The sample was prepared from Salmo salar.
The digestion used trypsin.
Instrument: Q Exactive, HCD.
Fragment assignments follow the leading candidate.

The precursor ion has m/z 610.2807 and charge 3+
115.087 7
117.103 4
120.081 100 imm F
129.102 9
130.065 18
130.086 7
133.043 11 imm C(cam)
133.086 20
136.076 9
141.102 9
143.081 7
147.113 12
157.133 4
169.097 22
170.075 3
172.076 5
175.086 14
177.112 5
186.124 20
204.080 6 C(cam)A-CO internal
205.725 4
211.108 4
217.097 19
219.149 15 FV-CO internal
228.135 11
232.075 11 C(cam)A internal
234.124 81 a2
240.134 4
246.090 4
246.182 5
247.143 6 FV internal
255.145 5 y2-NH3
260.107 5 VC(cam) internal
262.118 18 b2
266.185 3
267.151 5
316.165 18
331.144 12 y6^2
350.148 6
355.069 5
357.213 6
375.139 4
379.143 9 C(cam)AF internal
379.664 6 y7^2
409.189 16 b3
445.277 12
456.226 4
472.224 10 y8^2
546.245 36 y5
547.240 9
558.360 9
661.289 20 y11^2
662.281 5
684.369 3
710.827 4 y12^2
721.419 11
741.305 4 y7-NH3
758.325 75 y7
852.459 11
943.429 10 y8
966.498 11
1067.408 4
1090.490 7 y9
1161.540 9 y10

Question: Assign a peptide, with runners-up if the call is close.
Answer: NFFVC(cam)AFK(cam)PDGGC(cam)PR
Confidence: 90%
Alternatives: -

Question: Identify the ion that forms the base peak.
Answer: Assignment for m/z 120.081: imm F, i.e. the immonium ion of phenylalanine.

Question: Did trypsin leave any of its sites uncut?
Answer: No.